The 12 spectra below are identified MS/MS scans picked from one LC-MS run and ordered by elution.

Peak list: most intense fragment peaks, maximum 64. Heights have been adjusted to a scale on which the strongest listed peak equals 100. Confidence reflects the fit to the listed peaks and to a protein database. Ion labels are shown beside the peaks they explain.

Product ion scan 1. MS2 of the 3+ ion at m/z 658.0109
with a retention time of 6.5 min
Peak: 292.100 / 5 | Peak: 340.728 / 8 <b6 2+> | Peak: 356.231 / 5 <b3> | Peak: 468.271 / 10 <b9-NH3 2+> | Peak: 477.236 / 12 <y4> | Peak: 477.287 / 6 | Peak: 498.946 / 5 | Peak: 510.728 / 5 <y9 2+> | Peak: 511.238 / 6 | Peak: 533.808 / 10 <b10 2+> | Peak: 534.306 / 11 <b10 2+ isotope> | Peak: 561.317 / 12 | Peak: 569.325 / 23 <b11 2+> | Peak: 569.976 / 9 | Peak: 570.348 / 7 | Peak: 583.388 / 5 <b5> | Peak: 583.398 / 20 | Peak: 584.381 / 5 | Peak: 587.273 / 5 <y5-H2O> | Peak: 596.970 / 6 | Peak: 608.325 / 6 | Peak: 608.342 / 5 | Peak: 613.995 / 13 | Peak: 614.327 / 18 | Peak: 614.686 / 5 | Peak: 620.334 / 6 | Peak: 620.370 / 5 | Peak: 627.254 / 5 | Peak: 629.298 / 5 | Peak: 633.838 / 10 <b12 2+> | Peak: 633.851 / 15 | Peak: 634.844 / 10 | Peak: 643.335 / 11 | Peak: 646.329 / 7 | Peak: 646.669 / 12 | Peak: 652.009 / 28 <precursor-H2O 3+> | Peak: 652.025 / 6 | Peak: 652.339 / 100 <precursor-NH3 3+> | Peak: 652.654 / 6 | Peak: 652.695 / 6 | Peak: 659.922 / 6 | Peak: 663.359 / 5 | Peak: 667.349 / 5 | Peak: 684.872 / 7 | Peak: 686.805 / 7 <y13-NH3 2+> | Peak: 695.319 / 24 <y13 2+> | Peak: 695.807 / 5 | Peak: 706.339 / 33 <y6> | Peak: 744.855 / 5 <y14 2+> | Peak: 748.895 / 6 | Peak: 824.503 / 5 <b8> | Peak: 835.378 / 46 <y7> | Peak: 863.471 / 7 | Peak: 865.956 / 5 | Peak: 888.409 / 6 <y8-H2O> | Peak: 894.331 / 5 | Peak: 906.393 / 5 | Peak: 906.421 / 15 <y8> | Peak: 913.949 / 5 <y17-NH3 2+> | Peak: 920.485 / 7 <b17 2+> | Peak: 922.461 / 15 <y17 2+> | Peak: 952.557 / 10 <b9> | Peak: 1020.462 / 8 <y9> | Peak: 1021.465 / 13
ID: KNLKVPSGQNAETQKTDN
Confidence: almost certain

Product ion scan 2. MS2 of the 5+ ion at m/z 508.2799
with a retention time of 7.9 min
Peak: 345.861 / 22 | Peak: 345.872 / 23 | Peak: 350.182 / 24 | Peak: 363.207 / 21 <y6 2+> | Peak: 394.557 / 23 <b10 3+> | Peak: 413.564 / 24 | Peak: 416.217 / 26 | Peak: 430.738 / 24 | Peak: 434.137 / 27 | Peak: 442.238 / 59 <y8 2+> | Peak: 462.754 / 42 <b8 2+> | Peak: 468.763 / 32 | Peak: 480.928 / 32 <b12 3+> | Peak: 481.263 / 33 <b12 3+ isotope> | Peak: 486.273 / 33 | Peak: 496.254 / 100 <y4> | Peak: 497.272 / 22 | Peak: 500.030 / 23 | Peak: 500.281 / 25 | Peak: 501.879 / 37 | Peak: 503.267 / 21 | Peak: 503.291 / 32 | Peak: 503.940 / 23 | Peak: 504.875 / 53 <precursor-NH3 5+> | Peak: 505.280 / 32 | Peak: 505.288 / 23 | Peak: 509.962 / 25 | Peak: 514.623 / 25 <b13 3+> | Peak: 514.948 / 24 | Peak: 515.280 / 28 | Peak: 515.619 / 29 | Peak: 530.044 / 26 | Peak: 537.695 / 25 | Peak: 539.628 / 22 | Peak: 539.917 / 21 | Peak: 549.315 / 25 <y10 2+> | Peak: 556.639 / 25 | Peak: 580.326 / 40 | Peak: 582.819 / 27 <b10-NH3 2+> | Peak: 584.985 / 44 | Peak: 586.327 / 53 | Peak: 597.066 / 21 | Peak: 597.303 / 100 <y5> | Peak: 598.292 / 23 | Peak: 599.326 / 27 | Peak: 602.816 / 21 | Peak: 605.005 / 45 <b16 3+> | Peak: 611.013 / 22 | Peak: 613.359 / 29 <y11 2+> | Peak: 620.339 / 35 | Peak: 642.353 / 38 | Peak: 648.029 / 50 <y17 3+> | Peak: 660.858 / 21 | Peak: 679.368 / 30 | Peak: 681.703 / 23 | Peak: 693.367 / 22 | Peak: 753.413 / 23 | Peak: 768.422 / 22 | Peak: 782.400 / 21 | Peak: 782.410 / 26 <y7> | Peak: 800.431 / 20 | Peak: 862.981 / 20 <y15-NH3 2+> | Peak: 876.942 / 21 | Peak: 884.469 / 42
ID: RARPDAEKKEMKTITGKTFSSR
Confidence: highly likely

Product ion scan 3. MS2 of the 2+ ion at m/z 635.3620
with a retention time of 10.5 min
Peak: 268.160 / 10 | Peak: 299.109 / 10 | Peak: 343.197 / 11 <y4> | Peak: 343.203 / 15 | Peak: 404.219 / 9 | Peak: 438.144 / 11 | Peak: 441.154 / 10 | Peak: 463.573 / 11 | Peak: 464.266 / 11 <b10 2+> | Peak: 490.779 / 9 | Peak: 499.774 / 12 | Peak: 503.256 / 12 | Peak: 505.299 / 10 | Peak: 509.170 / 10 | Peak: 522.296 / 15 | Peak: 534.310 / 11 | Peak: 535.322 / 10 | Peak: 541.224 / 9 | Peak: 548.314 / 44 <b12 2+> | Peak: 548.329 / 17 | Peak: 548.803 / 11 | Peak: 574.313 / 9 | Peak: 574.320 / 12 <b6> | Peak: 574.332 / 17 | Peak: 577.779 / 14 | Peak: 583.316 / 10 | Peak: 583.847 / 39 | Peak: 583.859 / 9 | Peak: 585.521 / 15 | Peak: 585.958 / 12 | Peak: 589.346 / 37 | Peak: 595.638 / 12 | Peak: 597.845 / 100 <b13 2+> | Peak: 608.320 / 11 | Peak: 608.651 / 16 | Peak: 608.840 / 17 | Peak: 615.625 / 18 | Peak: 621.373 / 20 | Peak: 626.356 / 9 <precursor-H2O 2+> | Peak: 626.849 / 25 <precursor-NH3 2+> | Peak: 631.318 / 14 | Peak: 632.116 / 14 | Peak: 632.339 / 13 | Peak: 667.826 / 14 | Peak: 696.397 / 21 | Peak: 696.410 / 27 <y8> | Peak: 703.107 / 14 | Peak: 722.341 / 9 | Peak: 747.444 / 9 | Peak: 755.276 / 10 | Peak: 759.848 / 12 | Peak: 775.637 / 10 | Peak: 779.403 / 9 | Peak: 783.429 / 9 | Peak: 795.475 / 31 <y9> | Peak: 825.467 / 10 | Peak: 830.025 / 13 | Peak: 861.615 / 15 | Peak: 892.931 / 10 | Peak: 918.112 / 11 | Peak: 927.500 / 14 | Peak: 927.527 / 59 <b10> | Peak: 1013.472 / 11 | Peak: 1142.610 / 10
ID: KSSATVGPKAPAVG
Confidence: highly likely

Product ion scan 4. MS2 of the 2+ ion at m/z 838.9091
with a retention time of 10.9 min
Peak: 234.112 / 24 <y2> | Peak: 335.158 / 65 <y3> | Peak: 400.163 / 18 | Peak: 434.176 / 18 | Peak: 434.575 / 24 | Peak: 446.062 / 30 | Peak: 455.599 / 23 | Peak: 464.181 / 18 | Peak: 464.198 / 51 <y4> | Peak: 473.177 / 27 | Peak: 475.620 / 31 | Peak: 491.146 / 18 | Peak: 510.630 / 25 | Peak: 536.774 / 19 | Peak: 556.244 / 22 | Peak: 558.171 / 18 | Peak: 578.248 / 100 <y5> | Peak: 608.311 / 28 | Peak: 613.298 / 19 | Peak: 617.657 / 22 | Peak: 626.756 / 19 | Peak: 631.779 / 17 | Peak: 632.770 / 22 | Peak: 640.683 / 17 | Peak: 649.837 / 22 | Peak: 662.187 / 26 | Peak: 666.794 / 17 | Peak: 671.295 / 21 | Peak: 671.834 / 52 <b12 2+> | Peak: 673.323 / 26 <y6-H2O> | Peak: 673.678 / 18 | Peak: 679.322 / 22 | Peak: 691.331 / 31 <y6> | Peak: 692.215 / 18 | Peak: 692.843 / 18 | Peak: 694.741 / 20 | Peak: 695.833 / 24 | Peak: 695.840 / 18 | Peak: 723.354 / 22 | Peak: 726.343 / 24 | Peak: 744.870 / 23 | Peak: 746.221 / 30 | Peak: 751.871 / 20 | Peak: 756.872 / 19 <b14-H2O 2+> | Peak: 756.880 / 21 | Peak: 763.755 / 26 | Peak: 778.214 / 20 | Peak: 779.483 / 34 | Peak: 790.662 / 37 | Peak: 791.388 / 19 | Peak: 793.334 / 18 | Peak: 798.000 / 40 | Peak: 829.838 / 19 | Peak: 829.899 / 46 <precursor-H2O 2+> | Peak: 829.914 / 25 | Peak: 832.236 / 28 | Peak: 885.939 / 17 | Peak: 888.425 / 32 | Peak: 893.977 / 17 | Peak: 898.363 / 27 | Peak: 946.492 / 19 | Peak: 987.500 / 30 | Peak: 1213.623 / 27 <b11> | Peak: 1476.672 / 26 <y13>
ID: TVETRDGQVINETSQ
Confidence: highly likely

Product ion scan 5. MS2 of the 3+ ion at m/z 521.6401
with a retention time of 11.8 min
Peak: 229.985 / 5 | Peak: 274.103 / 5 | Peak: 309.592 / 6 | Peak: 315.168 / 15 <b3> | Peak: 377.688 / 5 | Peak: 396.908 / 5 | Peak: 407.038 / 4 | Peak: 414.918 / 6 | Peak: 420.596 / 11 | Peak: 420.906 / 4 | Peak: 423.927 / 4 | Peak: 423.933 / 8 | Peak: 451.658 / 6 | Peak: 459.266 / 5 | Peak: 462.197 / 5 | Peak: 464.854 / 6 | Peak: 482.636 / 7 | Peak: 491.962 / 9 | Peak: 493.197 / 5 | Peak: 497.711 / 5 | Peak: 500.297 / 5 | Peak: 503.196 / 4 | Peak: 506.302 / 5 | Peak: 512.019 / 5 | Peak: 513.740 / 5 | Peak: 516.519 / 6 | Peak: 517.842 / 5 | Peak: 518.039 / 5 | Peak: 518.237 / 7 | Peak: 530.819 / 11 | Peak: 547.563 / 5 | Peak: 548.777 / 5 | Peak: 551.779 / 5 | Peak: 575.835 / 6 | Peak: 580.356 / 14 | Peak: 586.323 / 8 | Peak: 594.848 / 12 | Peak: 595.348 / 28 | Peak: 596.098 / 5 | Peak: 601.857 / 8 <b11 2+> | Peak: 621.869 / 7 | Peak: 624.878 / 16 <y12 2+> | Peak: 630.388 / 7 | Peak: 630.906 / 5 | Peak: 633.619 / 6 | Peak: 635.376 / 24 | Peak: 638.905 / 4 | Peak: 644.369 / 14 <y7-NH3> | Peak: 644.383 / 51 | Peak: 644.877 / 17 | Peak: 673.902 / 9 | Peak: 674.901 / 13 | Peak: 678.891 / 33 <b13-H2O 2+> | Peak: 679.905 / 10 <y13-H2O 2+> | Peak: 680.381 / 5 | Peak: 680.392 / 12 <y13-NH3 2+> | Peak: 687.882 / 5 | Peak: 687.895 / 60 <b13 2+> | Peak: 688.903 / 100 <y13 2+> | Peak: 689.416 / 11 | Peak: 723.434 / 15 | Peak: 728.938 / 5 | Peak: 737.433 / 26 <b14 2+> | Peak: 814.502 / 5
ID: SVQVFGRKKTATAVA
Confidence: highly likely

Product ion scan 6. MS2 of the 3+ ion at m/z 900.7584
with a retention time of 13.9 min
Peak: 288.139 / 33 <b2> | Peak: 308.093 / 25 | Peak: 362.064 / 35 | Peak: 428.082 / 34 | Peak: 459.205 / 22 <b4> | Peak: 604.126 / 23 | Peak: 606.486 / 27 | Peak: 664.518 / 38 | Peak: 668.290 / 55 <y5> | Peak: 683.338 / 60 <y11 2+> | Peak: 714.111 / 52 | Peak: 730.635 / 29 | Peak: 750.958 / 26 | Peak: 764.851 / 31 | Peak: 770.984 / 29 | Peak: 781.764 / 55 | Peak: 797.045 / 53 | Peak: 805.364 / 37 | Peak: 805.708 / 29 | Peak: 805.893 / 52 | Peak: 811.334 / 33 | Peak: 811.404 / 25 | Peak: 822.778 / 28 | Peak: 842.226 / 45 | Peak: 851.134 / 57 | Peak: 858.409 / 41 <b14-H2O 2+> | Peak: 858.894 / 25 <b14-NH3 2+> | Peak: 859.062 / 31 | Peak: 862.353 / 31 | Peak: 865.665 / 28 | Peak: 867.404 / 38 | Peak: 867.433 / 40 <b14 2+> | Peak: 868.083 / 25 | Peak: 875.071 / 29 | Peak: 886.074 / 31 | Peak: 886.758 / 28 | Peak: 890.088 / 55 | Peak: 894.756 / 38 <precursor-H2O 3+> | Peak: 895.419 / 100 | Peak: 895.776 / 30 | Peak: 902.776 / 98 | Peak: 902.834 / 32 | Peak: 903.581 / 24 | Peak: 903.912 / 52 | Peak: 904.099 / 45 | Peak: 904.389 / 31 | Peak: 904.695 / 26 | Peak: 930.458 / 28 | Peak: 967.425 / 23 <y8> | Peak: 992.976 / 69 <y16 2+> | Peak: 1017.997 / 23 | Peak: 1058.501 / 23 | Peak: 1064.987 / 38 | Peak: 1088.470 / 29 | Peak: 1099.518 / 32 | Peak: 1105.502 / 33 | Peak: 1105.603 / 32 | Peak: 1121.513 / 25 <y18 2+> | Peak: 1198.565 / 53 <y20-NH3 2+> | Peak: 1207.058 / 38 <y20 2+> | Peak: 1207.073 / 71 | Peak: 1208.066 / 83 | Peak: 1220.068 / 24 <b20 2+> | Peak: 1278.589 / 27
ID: TWGNQEFEQSKRKNPAMYENDK
Confidence: highly likely

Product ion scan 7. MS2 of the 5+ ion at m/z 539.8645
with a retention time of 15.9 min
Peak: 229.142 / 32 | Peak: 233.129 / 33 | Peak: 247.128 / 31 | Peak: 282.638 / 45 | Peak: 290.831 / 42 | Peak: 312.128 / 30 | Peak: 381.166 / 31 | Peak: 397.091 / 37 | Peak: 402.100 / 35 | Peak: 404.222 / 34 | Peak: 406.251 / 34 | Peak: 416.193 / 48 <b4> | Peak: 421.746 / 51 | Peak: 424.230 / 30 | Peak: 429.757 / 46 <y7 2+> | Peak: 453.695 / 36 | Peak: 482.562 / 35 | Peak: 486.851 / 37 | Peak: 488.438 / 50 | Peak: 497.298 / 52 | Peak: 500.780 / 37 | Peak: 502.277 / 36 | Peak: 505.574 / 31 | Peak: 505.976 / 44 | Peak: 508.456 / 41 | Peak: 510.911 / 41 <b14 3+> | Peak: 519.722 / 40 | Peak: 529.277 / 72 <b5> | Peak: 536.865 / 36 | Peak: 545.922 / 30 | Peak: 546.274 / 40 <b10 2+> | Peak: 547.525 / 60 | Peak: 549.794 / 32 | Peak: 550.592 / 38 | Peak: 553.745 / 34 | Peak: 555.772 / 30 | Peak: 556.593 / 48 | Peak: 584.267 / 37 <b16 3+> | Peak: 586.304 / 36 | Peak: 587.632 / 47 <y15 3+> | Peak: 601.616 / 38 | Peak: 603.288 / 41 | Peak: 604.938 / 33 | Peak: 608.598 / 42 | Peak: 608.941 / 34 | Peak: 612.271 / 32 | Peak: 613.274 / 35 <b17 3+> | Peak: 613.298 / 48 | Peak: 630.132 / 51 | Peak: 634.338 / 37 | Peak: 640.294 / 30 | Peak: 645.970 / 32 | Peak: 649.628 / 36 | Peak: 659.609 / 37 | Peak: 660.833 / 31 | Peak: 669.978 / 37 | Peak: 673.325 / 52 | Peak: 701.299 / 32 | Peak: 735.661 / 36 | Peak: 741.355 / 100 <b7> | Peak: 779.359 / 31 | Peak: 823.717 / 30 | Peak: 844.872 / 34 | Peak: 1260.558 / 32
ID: SDRGIPDGHRHMNGYGSHTFKLVN
Confidence: highly likely

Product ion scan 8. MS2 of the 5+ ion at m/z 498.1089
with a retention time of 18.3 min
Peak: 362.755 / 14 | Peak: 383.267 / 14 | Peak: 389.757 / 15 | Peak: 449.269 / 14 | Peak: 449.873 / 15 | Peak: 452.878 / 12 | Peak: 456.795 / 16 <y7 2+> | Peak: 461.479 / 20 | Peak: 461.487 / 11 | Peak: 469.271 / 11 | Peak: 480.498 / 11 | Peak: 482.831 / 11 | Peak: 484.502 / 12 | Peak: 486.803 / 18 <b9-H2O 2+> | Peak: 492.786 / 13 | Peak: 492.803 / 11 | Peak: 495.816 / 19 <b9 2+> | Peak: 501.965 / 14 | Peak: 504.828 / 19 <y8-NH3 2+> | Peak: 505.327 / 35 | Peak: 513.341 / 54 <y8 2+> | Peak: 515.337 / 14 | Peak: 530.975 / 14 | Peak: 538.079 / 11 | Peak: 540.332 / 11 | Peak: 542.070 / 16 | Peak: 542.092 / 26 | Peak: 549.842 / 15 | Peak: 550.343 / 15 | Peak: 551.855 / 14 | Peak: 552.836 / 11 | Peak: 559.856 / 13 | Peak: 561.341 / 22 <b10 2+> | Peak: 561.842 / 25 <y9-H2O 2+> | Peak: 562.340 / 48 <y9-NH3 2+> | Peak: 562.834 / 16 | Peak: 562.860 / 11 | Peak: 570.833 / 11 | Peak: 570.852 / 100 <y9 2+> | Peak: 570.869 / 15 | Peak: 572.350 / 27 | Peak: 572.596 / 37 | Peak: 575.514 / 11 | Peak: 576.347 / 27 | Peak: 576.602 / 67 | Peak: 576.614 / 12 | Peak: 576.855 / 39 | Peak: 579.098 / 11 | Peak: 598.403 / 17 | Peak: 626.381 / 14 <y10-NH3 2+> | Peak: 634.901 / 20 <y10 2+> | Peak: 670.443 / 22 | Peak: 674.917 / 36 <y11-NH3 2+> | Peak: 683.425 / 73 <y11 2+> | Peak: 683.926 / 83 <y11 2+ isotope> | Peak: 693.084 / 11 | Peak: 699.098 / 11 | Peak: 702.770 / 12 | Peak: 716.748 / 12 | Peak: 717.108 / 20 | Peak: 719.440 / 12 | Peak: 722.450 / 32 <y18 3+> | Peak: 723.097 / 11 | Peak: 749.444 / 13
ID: AIHAKRVTIMPKDIQLARRIR
Confidence: highly likely

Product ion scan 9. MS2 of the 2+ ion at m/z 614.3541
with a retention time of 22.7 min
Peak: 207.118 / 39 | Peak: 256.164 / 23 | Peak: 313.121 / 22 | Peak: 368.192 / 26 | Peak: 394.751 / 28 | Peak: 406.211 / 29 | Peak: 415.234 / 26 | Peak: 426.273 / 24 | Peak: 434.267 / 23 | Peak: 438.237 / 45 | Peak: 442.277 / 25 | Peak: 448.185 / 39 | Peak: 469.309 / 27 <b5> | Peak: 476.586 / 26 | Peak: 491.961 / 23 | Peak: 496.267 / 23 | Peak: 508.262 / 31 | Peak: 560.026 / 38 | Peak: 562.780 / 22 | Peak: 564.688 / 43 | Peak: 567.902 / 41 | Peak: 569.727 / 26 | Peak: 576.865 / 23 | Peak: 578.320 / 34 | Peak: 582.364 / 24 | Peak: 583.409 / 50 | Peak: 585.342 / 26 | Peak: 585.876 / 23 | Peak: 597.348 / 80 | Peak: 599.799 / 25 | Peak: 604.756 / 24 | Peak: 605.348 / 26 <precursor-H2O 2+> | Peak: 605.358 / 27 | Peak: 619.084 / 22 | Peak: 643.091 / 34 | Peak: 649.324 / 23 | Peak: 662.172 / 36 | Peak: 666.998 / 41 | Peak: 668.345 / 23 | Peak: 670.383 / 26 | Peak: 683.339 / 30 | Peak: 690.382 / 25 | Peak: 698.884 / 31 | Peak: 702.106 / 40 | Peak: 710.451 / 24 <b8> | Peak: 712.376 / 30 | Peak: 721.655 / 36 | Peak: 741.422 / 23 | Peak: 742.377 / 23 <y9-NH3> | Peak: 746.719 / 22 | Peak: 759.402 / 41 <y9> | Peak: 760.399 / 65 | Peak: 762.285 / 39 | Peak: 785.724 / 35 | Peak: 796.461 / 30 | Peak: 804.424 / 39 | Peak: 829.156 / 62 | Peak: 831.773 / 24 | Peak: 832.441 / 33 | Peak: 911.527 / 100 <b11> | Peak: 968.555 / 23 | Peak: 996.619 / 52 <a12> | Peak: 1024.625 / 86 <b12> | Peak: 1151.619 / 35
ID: AKVAVLGASGGIGQ
Confidence: highly likely

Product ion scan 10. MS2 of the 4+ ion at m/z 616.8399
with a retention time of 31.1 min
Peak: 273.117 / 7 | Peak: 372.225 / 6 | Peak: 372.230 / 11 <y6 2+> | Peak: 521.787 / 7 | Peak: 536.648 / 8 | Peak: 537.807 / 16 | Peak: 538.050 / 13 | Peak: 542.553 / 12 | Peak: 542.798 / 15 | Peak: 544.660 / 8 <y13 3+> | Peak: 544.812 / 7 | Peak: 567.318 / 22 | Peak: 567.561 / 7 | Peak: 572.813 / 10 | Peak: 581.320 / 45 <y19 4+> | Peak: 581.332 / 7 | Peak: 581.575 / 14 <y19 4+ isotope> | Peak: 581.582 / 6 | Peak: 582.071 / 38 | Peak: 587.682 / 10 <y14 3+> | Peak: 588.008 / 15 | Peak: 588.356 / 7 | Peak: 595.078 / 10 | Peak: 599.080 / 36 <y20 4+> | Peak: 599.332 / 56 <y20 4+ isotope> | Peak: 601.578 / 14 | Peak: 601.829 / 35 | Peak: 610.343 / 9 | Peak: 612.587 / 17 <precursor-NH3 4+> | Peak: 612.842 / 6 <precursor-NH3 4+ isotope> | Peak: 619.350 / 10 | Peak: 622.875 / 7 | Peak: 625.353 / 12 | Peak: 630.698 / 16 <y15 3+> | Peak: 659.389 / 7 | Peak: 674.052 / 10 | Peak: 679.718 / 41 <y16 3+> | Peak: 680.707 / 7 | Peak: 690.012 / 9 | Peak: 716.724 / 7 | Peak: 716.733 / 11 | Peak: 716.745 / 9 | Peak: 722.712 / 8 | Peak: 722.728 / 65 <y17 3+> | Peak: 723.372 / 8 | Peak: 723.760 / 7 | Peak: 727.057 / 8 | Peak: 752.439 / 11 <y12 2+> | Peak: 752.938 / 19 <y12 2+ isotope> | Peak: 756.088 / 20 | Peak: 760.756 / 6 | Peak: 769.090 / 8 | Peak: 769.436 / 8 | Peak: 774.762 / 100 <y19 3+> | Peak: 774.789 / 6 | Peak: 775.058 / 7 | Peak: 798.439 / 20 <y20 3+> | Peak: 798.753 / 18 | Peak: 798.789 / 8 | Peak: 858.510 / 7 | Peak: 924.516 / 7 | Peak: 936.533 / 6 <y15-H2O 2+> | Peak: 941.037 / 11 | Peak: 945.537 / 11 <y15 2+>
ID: AAGVEFEEKFLKTRDDLARLR
Confidence: highly likely

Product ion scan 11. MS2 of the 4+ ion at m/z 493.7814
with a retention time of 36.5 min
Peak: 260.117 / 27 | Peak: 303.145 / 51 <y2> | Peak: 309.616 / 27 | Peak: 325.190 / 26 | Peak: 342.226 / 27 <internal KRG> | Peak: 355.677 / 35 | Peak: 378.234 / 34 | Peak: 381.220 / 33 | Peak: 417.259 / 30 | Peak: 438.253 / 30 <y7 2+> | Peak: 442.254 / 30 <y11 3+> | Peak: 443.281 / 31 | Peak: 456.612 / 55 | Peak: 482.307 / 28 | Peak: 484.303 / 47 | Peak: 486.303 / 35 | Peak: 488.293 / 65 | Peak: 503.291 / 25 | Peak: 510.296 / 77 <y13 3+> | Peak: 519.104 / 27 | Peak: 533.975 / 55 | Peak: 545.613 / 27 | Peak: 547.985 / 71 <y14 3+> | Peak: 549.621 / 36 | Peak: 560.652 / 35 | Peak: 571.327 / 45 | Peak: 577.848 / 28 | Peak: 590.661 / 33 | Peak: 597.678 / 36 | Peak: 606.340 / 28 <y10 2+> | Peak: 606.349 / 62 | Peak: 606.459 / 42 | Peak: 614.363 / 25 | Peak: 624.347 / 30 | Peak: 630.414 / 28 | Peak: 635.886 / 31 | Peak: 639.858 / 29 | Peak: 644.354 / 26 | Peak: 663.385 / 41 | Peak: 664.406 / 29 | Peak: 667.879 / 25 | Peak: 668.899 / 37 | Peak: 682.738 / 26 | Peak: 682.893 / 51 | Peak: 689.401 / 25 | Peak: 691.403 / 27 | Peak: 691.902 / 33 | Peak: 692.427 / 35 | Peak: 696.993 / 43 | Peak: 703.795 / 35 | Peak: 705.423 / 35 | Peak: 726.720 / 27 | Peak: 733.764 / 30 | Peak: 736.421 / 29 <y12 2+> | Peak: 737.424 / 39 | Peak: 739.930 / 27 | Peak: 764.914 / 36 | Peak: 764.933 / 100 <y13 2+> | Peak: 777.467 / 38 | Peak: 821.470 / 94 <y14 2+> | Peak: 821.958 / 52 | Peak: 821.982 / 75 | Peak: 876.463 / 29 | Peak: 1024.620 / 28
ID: SATALGFLAHKRGLFVHF
Confidence: highly likely

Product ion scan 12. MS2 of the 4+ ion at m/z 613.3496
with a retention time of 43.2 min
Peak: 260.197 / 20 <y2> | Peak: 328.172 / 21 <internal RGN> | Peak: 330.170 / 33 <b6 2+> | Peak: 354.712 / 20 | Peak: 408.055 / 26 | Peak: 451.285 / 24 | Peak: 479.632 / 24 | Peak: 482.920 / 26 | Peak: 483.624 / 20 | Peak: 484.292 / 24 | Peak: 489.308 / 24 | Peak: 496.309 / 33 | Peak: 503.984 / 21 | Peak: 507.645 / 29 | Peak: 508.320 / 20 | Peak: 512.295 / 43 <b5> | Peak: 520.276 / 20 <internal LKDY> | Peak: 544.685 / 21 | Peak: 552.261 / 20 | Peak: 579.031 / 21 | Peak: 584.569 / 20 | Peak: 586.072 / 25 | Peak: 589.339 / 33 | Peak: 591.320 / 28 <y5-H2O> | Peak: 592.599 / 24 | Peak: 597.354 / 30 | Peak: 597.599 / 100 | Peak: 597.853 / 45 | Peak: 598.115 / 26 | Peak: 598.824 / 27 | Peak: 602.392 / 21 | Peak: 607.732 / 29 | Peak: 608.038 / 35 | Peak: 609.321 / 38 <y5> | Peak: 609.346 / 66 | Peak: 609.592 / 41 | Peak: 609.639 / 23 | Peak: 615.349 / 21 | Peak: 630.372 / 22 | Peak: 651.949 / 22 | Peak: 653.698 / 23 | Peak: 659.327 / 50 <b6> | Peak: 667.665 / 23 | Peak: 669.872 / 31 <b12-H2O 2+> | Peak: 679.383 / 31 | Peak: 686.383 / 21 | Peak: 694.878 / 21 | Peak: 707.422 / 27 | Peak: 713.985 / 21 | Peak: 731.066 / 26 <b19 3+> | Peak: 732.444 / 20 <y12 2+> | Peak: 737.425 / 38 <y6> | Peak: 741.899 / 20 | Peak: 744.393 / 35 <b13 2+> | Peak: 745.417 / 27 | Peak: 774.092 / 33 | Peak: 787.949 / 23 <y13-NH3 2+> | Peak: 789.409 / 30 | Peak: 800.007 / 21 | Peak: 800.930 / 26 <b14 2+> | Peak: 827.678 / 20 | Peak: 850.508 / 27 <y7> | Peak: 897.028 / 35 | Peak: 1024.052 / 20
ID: ARGNIM(+15.99)LSQKLQMILKDYAKL
Confidence: highly likely

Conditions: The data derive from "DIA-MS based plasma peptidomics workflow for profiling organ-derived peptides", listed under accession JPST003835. Species of origin: Mus musculus. The sample: material: liver; extract: endogenous peptide extract. Protease treatment was omitted before the peptides were measured. Instrument of acquisition: timsTOF HT.